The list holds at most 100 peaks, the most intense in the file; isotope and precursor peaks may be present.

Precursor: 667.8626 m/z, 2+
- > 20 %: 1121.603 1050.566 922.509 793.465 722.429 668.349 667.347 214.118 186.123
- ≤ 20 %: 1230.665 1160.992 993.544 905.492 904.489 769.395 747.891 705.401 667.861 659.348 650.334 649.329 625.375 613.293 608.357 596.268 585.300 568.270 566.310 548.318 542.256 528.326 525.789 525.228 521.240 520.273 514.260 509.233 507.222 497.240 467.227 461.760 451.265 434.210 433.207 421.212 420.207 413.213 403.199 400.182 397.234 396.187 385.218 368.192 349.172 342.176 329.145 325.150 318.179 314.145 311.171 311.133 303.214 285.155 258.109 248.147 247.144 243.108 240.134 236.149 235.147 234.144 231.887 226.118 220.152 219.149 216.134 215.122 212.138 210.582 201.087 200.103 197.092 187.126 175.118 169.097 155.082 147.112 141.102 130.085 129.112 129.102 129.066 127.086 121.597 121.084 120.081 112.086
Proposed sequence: NVAGAEAPPPQKR
Posterior probability: 99%
Modified residues: none
Elemental formula: C57H95N19O18
Theoretical neutral mass: 1333.7102 Da
Explained intensity: 70%
Cleavages seen: 10 of 12
Neutral mass: 1333.711 Da
Fragment ions: 722.429 y6; 1121.603 y11; 1050.566 y10; 793.465 y7; 186.123 a2; 922.509 y8; 214.118 b2; 667.861 parent(2+); 625.375 y5; 285.155 b3; 993.544 y9; 342.176 b4; 329.145 int(AGAE); 613.293 b7; 542.256 b6; 548.318 int(PPPQK); 413.213 b5; 705.401 y6-NH3; 525.228 b6-NH3; 525.789 y10(2+); 175.118 y1; 396.187 b5-NH3; 528.326 y4; 596.268 b7-NH3; 397.234 y7(2+); 200.103 int(AGA); 385.218 a5; 141.102 int(AP-CO); 201.087 int(AE); 169.097 int(AP); 451.265 int(PPQK); 325.150 b4-NH3; 129.066 int(AG); 215.122 b2 M+1; 258.109 int(GAE); 303.214 y2; 187.126 a2 M+1; 226.118 int(PQ); 905.492 y8-H2O M+1; 461.760 y8(2+); 904.489 y8-H2O; 585.300 a7; 197.092 b2-NH3; 514.260 a6; 659.348 parent-NH3(2+); 129.112 immonium R; 112.086 immonium R-NH3

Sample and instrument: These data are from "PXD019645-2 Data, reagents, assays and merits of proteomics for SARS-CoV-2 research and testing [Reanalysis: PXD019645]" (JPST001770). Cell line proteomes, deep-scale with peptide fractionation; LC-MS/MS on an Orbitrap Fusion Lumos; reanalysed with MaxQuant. The enzyme used for digestion was trypsin. Source instrument: Orbitrap Fusion Lumos.